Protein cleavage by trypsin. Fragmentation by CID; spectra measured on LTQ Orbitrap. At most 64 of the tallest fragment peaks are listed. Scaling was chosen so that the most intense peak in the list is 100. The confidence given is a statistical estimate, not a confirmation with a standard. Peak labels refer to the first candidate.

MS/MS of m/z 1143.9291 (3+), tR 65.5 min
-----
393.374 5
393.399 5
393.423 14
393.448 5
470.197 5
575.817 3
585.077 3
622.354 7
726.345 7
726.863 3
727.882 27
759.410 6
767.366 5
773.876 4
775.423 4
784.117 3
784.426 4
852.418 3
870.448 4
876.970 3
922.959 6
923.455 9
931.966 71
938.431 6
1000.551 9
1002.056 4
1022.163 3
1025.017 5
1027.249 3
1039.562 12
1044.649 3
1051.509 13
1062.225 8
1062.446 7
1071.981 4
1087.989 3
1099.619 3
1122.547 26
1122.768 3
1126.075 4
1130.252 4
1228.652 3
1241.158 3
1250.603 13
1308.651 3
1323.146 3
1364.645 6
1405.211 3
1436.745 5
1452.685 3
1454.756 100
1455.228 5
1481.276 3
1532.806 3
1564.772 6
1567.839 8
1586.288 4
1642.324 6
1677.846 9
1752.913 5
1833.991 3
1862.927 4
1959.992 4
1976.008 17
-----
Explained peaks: 470.197: b4, 622.354: y5, 726.345: b15++, 727.882: y12++, 759.410: y6, 767.366: b7, 773.876: b16-H2O++, 775.423: y13-H2O++, 784.426: y13++, 870.448: y7-NH3, 876.970: y15++, 922.959: b19-H2O++, 923.455: b19-NH3++, 931.966: b19++, 938.431: b9, 1000.551: y8, 1039.562: y29+++, 1051.509: b10, 1099.619: y9, 1122.547: b11, 1228.652: y10, 1250.603: b13, 1364.645: b14, 1436.745: y12-H2O, 1454.756: y12, 1455.228: b28++, 1564.772: b16, 1567.839: y13, 1642.324: b31++, 1677.846: b17, 1752.913: y15, 1862.927: b19, 1976.008: b20
Plausible peptides:
#1 TN[-17.0265]DRPSIGNLAGANSLLNALPEEVIQHTFNLK (0.70)
Measured neutral mass: 3428.765 Da